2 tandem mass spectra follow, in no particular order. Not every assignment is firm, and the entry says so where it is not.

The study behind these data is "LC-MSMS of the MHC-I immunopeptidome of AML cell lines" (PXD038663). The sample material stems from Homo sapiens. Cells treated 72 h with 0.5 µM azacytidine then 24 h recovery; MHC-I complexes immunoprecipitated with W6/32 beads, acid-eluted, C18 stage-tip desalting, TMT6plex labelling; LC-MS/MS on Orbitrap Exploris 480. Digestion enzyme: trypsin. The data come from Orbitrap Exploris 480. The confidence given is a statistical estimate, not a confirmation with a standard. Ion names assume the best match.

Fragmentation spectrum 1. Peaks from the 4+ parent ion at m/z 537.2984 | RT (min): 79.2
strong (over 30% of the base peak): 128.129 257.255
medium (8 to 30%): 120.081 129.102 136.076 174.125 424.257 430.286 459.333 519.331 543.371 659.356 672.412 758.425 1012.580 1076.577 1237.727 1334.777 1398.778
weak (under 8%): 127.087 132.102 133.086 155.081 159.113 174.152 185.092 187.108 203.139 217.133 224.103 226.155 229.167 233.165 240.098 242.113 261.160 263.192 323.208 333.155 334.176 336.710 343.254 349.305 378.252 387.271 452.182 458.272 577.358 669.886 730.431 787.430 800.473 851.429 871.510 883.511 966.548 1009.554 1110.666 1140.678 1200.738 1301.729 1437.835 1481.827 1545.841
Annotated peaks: y7 851.429, y9 1076.577, y11 1301.729, y12 1398.778, y13 1545.841, b2 155.081, b3 242.113, y4-CH4SO 458.272, y7-CH4SO 787.430, y9-CH4SO 1012.580, y10-CH4SO 1140.678, y11-CH4SO 1237.727, y12-CH4SO 1334.777, b3-H2O 224.103, a2 127.087, Imm-F 120.081
Top hit: GPSVFLFPPKPKDTLM[Oxidation]ISR [toss-up, 45%]; or GPSVFIFPPKPKDTLM[Oxidation]ISR [toss-up, 45%]
Mass alone cannot separate the I and L versions.

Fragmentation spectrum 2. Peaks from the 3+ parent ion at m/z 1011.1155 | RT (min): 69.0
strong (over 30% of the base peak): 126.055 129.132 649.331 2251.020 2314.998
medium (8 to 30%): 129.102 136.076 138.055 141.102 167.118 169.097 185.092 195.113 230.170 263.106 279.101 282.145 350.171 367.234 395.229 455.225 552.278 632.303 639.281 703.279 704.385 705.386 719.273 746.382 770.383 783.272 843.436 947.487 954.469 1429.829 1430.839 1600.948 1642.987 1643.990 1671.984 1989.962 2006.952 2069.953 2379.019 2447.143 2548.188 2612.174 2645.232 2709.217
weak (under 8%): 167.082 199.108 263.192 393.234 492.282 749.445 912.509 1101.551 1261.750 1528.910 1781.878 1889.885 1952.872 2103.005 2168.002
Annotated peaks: y8 954.469, y18 1889.885, y1-H2O 129.102, b3-H2O++ 169.097
Top hit: KPEDVLDDDDAGSAPLKS[Phospho]SGQHQNDKGK [long shot, 20%]; or KPEDVLDDDDAGS[Phospho]APLKSSGQHQNDKGK [long shot, 15%]; or KPEDVLDDDDAGSAPLKSS[Phospho]GQHQNDKGK [long shot, 10%]; or something unlisted [toss-up, 55%]
The fragments leave the site open.